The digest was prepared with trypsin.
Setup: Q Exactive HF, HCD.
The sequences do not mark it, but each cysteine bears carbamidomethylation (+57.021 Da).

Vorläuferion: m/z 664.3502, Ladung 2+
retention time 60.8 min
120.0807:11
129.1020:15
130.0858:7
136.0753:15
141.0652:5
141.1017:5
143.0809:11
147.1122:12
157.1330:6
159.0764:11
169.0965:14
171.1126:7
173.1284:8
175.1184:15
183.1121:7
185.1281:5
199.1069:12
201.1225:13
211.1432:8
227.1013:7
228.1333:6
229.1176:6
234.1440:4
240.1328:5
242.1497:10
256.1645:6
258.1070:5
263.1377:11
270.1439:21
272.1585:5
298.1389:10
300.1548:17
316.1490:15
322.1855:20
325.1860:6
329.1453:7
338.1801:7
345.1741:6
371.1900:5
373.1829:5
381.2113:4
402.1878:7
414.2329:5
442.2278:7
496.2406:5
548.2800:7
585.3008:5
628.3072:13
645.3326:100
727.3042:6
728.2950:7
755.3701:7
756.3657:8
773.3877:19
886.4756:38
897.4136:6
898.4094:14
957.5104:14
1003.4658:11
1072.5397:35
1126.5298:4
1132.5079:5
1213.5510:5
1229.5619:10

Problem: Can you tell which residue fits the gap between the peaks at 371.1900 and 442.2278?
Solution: It works out to 71.0378, which fits alanine (A) (residue mass 71.0371).

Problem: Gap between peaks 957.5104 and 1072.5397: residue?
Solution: gap=115.0293; residue=asparagine (N) with deamidation; residue mass=115.0269

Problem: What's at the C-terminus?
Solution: Arginine (R).

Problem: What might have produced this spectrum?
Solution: AALN[+0.9840]ALQPPEFR
Match confidence: 99%

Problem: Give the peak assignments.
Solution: 175.12 y1, 322.19 y2, 548.28 y4, 645.33 y5, 773.39 y6, 886.48 y7, 957.51 y8, 1072.54 y9, 143.08 b2, 256.16 b3, 371.19 b4, 442.23 b5, 628.31 y5-17, 756.37 y6-17, 414.23 a5, 157.13 internal AL-28, 185.13 internal AL, 199.11 internal PE-28, 201.12 internal LN[+0.9840]-28, 227.10 internal PE, 229.12 internal LN[+0.9840], 242.15 internal LQ, 300.15 internal ALN[+0.9840], 120.08 imm. F

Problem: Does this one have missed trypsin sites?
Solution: Zero missed sites.